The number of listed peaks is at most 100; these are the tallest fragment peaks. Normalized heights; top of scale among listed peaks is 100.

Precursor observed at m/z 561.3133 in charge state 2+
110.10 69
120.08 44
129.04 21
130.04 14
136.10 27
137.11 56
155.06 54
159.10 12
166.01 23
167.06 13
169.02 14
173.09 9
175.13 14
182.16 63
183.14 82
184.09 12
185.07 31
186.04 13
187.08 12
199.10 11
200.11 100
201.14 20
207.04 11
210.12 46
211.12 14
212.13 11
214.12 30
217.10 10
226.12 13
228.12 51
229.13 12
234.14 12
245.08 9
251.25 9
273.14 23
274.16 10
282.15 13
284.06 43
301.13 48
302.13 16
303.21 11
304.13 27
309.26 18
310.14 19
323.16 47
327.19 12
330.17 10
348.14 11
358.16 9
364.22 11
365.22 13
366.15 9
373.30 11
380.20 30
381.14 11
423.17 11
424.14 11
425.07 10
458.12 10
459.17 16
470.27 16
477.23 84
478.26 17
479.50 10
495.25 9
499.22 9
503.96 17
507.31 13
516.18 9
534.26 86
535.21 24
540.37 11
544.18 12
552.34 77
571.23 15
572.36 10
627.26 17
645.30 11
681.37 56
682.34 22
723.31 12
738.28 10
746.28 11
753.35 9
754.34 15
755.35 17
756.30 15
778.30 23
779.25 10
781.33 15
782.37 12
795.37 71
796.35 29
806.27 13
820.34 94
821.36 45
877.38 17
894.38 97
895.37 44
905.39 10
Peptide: QVVNFGPGPAK(+8) 99%
Mods: a heavy SILAC label on K11
Theoretical neutral mass: 1120.6120 Da
Intensity explained: 48%
Source protein: Phosphoserine aminotransferase (PSAT1, Q9Y617)
Organism: Homo sapiens
Observed mass: 1120.612 Da
Annotation: 120.08 immonium F | 137.11 y1-H2O | 155.06 y1 | 200.11 a2 | 210.12 b2-H2O | 226.12 y2 | 228.12 b2 | 310.14 b3-NH3 | 323.16 y3 | 327.19 b3 | 380.20 y4 | 381.14 y4 iso1 | 423.17 b4-H2O | 477.23 y5 | 478.26 y5 iso1 | 534.26 y6 | 535.21 y6 iso1 | 552.34 precursor-H2O^2+ | 571.23 b5-NH3 | 627.26 b6-H2O | 645.30 b6 | 681.37 y7 | 682.34 y7 iso1 | 778.30 y8-NH3 | 779.25 y8-NH3 iso1 | 781.33 b8-H2O | 795.37 y8 | 796.35 y8 iso1 | 877.38 y9-NH3 | 894.38 y9 | 895.37 y9 iso1

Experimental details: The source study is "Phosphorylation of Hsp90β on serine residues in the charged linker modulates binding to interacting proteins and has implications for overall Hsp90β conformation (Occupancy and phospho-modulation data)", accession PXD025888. Species: Homo sapiens. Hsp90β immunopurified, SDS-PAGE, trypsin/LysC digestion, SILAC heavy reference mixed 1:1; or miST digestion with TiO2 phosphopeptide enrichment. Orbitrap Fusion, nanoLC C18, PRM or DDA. Spectra from Orbitrap Fusion. Fragment tolerance: 0.5 m/z.